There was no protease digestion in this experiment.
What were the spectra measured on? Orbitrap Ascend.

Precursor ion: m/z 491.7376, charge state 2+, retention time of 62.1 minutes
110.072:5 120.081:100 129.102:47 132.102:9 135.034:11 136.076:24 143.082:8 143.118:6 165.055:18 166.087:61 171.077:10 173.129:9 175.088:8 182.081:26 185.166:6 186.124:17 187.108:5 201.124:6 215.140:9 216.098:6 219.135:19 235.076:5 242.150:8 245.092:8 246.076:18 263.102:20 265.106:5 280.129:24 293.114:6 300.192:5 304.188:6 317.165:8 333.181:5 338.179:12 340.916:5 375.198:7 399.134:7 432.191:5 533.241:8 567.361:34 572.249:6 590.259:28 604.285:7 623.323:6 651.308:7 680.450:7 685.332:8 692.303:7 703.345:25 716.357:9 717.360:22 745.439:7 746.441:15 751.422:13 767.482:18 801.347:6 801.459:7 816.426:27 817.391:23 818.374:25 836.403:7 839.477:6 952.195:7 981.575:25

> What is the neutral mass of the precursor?
The m/z less the proton mass (1.00728), all multiplied by 2, is 981.461 Da.

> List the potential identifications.
GKMSEGINF, 99%

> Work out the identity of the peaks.
immonium F 120.081 | y1 166.087 | b6 590.259 | b7 703.345 | y2 280.129 | b8 817.391 | y2-NH3 263.102 | b2 186.124 | b5 533.241 | b7-H2O 685.332 | b3 317.165 | b6-H2O 572.249

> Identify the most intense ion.
The signal at m/z 120.081 is annotated immonium F: the immonium ion of phenylalanine.

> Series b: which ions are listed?
b2, b3, b5, b6, b7 and b8.